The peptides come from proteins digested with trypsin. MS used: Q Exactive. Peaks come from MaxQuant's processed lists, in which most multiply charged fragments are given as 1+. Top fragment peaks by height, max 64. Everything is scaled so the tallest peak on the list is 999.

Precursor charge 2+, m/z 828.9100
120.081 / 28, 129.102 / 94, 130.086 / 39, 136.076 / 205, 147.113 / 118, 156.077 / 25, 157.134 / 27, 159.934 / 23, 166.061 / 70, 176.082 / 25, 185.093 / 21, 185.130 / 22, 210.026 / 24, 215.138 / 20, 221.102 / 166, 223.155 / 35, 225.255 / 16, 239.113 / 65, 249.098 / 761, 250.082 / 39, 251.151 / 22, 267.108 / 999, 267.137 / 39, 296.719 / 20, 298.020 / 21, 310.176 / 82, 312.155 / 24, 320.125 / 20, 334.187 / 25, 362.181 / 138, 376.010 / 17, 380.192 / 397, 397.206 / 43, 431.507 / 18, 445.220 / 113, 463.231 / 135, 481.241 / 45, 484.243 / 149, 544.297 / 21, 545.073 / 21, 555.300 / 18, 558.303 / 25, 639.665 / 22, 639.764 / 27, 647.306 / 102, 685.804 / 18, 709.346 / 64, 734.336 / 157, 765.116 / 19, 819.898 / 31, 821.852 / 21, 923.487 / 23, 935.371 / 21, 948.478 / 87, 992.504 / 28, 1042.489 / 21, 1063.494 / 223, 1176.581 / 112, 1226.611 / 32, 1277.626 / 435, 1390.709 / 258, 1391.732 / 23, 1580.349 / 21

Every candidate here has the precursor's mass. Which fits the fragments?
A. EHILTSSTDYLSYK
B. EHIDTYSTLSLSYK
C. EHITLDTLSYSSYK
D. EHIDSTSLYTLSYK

(C)

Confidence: 0.99
Peak annotations:
129.102	y1-H2O
130.086	y1-NH3
136.076	immonium Y
147.113	y1
215.138	internal IT
223.155	internal HI-CO
239.113	a2
249.098	b2-H2O
251.151	internal HI
267.108	b2
310.176	y2
362.181	b3-H2O
380.192	b3
397.206	y3
463.231	b4-H2O
481.241	b4
484.243	y4
647.306	y5
709.346	b6
734.336	y6
819.898	precursor-H2O++
923.487	b8
948.478	y8
992.504	b9-H2O
1063.494	y9
1176.581	y10
1277.626	y11
1390.709	y12